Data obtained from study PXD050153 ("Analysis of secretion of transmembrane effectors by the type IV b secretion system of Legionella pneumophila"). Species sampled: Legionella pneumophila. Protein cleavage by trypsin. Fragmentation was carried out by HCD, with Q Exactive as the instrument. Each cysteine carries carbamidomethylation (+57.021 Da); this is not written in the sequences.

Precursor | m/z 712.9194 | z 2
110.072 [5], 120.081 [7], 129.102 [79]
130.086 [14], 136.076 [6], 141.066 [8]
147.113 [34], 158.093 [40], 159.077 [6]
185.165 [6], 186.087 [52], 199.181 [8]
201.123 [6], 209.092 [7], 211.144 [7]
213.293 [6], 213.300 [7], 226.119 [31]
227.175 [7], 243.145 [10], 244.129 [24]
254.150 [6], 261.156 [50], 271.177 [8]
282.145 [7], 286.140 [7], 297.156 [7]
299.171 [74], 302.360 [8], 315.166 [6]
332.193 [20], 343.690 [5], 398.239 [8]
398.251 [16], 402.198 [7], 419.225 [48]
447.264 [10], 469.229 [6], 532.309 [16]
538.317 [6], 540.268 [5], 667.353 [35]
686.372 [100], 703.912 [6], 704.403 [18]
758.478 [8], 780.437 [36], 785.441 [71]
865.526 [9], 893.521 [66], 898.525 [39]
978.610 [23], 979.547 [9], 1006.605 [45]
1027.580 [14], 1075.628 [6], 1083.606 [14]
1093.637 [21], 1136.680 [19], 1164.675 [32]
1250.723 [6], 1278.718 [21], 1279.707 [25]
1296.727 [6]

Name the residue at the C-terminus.
Lysine (K).

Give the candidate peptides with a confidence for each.
AGLRPGDIIISANK
Estimated probability: 99%
Lower-ranked matches: none close

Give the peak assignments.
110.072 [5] unassigned, 120.081 [7] unassigned, 129.102 [79] y1-H2O
130.086 [14] y1-NH3, 136.076 [6] unassigned, 141.066 [8] int. SA-H2O
147.113 [34] y1, 158.093 [40] int. AN-CO, 159.077 [6] int. SA
185.165 [6] unassigned, 186.087 [52] int. AN, 199.181 [8] int. II-CO
201.123 [6] int. IS, 209.092 [7] unassigned, 211.144 [7] unassigned
213.293 [6] unassigned, 213.300 [7] unassigned, 226.119 [31] unassigned
227.175 [7] int. II, 243.145 [10] y2-H2O, 244.129 [24] y2-NH3
254.150 [6] unassigned, 261.156 [50] y2, 271.177 [8] unassigned
282.145 [7] unassigned, 286.140 [7] int. GDI, 297.156 [7] unassigned
299.171 [74] unassigned, 302.360 [8] unassigned, 315.166 [6] y3-NH3
332.193 [20] y3, 343.690 [5] unassigned, 398.239 [8] unassigned
398.251 [16] b4, 402.198 [7] y4-NH3, 419.225 [48] y4
447.264 [10] b9++, 469.229 [6] unassigned, 532.309 [16] y5
538.317 [6] b11-H2O++, 540.268 [5] unassigned, 667.353 [35] b7
686.372 [100] unassigned, 703.912 [6] precursor-H2O++, 704.403 [18] precursor-NH3++
758.478 [8] y7, 780.437 [36] b8, 785.441 [71] unassigned
865.526 [9] a9, 893.521 [66] b9, 898.525 [39] unassigned
978.610 [23] a10, 979.547 [9] unassigned, 1006.605 [45] b10
1027.580 [14] y10, 1075.628 [6] b11-H2O, 1083.606 [14] unassigned
1093.637 [21] b11, 1136.680 [19] a12, 1164.675 [32] b12
1250.723 [6] a13, 1278.718 [21] b13, 1279.707 [25] unassigned
1296.727 [6] unassigned